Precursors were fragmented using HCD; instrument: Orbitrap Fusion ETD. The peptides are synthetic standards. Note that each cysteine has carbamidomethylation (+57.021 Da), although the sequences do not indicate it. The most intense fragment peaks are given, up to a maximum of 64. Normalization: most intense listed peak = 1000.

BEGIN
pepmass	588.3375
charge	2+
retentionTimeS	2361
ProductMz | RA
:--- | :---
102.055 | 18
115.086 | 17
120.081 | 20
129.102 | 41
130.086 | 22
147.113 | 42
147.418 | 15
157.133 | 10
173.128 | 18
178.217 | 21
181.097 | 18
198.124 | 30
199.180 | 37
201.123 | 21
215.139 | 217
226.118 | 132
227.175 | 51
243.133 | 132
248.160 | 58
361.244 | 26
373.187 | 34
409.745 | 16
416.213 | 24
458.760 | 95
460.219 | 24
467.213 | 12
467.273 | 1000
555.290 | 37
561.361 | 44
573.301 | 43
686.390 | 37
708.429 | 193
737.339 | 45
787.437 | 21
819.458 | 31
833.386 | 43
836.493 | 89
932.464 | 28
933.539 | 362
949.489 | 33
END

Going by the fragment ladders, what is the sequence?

Precursor m/z 588.3375, charge 2+, neutral mass 1174.660 Da.

Stepping through the y ions from the C-terminus, beginning from water plus a proton (19.018):
y1 147.113: +128.095 = K
y2 248.160: +101.047 = T
y3 361.244: +113.084 = L/I
y5 561.361: +200.117 = a gap that fits L/I + S, or T + V (order open)
y6 708.429: +147.068 = F
y7 836.493: +128.064 = Q
y8 933.539: +97.046 = P
Delta (MH+ - last y): 242.13 = a gap that fits E + L/I, or K + N (order open)

Together the steps give <242.13>PQF<200.117>LTK, with each open stretch written as its mass. Any L could be I.

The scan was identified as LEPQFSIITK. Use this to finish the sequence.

Gap 242.13 -> LE (242.127)
Gap 200.117 -> SI (200.116)
Peptide mass: 1174.660 Da (calculated).

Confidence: 0.99
Labelled peaks: 147.113 [y_1]; 248.160 [y_2]; 361.244 [y_3]; 561.361 [y_5]; 708.429 [y_6]; 836.493 [y_7]; 933.539 [y_8]; 467.273 [y_8^2+]; 243.133 [b_2]; 129.102 [y_1-H2O]; 130.086 [y_1-NH3]; 819.458 [y_7-NH3]; 409.745 [y_7-H2O^2+]; 458.760 [y_8-NH3^2+]; 215.139 [a_2]; 173.128 [SI-CO internal]; 198.124 [PQ-CO internal]; 199.180 [II-CO internal]; 201.123 [SI internal]; 226.118 [PQ internal]; 227.175 [II internal]; 373.187 [PQF internal]; 460.219 [PQFS internal]; 573.301 [PQFSI internal]; 686.390 [PQFSII internal]; 102.055 [immonium E]; 120.081 [immonium F]